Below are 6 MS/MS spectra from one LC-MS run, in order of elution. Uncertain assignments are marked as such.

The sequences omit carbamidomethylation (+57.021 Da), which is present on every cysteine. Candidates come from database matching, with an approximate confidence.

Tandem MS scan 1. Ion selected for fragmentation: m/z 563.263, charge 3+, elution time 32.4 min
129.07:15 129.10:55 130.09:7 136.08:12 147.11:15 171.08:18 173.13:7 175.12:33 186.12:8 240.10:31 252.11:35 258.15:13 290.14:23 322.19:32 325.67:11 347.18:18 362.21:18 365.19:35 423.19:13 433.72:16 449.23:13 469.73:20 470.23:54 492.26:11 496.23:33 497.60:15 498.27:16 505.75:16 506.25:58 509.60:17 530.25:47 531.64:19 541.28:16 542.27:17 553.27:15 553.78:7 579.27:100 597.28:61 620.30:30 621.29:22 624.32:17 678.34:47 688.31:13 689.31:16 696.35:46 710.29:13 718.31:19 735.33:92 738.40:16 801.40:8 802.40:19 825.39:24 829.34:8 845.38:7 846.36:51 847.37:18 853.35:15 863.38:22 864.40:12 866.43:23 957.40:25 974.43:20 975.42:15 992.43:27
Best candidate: HNLMTVEQNN[+0.9840]GSSQK (leaning); else HNLMTVEQN[+0.9840]NGSSQK (doubtful)
Protein match: Serine/threonine-protein kinase PRP4 homolog (PRP4K, Q13523); Taxon: Homo sapiens
Peaks accounted for, assuming the first:
mz,ion
129.10,y1-H2O
130.09,y1-NH3
147.11,y1
252.11,b2
258.15,y2-NH3
290.14,b5-H2O++
347.18,b3-H2O
362.21,y3
365.19,b3
423.19,y8-H2O++
449.23,y4
496.23,b4
506.25,y5
579.27,b5-H2O
597.28,b5
621.29,y6
678.34,b6-H2O
696.35,b6
735.33,y7
825.39,b7
845.38,y8-H2O
846.36,y8-NH3
863.38,y8
992.43,y9

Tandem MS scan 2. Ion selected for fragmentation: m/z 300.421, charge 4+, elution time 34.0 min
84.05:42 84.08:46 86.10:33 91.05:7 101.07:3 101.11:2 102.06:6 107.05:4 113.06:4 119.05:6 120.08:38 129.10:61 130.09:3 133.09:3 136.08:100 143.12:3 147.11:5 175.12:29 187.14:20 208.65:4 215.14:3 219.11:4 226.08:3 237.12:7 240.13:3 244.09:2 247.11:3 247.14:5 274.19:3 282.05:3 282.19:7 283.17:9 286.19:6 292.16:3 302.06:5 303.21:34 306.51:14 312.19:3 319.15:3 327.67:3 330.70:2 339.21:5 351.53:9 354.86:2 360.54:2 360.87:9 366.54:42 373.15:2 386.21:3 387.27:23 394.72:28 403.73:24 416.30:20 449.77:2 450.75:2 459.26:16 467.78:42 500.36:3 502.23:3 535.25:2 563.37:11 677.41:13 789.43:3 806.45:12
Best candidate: TYKENFLKR (confident)
Molecular formula: C55H87N15O15; Theoretical neutral mass: 1197.6506 Da; Protein match: Ubiquitin carboxyl-terminal hydrolase 39 (USP39, Q53GS9); Taxon: Homo sapiens
Peaks accounted for:
mz,ion
84.05,immonium E-H2O
84.08,immonium K-NH3
86.10,immonium L/I
101.11,immonium K
102.06,immonium E
120.08,immonium F
136.08,immonium Y
175.12,y1
208.65,y3++
226.08,int. EN-H2O
237.12,a2
244.09,int. EN
247.11,b2-H2O
282.19,y4++
286.19,y2-NH3
292.16,int. YK
303.21,y2
312.19,y7+++
330.70,y5-NH3++
339.21,y5++
366.54,y8+++
394.72,y6-H2O++
403.73,y6++
416.30,y3
459.26,y7-NH3++
467.78,y7++
535.25,int. YKEN
563.37,y4
677.41,y5
806.45,y6

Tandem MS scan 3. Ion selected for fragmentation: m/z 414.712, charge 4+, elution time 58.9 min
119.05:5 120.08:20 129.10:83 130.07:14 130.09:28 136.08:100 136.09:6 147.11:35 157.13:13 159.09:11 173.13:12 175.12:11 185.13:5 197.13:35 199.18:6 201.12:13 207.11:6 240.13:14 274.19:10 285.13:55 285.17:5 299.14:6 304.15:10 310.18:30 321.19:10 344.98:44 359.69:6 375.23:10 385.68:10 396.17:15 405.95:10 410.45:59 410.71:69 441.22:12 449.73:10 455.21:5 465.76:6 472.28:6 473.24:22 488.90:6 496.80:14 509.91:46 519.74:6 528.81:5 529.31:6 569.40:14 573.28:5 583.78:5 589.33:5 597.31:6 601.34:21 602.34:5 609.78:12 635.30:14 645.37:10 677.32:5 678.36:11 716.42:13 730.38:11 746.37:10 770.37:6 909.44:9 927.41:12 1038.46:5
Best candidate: KYREWYEKYYK (confident)
Molecular formula: C81H110N18O20; Theoretical neutral mass: 1654.8144 Da; Protein match: E3 ubiquitin-protein ligase RBBP6 (RBBP6, Q7Z6E9); Taxon: Homo sapiens
Peaks accounted for:
mz,ion
129.10,y1-H2O
130.09,y1-NH3
136.08,immonium Y
147.11,y1
159.09,immonium W
310.18,y2
410.45,precursor-NH3++++
410.71,precursor-NH3++++ isotope
455.21,b6-NH3++
473.24,y3
509.91,y10+++
519.74,b7-NH3++
583.78,b8-NH3++
601.34,y4
635.30,int. YREW
730.38,y5
746.37,b5-NH3
909.44,b6-NH3
1038.46,b7-NH3

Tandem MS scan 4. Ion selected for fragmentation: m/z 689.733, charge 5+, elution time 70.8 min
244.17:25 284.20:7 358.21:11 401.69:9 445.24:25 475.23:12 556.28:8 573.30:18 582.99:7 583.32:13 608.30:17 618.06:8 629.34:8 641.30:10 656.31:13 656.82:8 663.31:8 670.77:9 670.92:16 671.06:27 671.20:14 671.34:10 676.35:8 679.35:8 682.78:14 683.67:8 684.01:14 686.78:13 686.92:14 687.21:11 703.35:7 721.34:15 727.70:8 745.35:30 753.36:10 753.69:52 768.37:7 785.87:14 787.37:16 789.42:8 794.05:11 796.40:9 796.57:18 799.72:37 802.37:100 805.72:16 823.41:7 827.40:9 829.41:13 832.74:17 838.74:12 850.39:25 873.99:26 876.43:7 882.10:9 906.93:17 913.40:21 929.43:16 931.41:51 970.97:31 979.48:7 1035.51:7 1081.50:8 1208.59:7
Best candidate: GKGSLGSQGAKDEPEEELQKGMGTVEGGDQSNPK (fairly confident)
Molecular formula: C140H230N42O57S; Theoretical neutral mass: 3443.6111 Da; Protein match: Treacle protein (TCOF1, Q13428); Taxon: Homo sapiens
Peaks accounted for:
mz,ion
244.17,y2
358.21,y3
401.69,y8++
445.24,y4
556.28,y5-NH3
573.30,y5
608.30,b13++
641.30,y31^5
656.82,b14++
721.34,b15++
745.35,y7
785.87,b16++
802.37,y8
805.72,b24+++
838.74,b25+++
850.39,b17++
906.93,b18++
913.40,y9-H2O
929.43,y18-NH3++
931.41,y9
970.97,b19++

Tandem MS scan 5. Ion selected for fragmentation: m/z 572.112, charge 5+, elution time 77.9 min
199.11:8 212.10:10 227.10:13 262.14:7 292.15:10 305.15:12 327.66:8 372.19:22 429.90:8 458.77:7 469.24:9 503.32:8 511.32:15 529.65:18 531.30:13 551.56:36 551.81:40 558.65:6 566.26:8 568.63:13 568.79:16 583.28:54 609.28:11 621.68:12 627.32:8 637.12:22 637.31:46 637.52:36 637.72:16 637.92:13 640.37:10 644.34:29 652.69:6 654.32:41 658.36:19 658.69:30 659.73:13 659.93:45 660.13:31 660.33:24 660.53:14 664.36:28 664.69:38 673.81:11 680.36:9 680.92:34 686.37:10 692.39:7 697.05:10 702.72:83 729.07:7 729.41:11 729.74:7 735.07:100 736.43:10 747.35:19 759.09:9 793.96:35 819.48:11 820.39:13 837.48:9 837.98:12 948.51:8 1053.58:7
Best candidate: KQDPNAPPQNRIPLPELKDSDKLDK (confident)
Molecular formula: C124H206N36O41; Theoretical neutral mass: 2855.5141 Da; Protein match: Transcription initiation factor TFIID subunit 5 (TAF5, Q15542); Taxon: Homo sapiens
Peaks accounted for:
mz,ion
262.14,y2
292.15,b5++
327.66,b6++
372.19,b3
429.90,y11+++
469.24,b4
503.32,y4
531.30,y9++
566.26,b5-NH3
583.28,b5
644.34,y11++
654.32,b6
680.36,b12++
702.72,y18+++
735.07,y19+++
948.51,y8
1053.58,y18++

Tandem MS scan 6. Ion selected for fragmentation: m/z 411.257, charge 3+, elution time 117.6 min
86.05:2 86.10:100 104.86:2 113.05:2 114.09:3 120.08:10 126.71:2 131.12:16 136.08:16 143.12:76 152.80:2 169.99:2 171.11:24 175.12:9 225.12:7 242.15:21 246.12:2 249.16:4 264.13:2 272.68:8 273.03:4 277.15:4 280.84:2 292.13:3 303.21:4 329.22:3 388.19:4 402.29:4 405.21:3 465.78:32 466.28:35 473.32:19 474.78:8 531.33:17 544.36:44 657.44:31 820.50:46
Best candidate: GLLQYLAAVKR (confident)
Molecular formula: C57H98N16O14; Theoretical neutral mass: 1230.7448 Da; Protein match: Cytosolic carboxypeptidase 1 (AGTPBP1, Q9UPW5); Taxon: Homo sapiens
Peaks accounted for:
mz,ion
86.10,immonium L/I
136.08,immonium Y
143.12,a2
171.11,b2
175.12,y1
242.15,int. LQ
249.16,int. YL-CO
264.13,int. QY-CO
272.68,y5++
277.15,int. YL
292.13,int. QY
303.21,y2
329.22,y6++
402.29,y3
405.21,int. LQY
466.28,y8-NH3++
473.32,y4
474.78,y8++
531.33,y9++
544.36,y5
657.44,y6
820.50,y7

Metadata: Biological source: Homo sapiens. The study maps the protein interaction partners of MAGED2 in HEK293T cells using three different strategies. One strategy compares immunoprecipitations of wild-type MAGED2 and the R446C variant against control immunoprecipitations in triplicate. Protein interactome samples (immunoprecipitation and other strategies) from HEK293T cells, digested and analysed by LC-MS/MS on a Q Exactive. Sample conditions: strain: HEK293T; material: cells. Proteins were digested with trypsin. Fragmentation was done with HCD.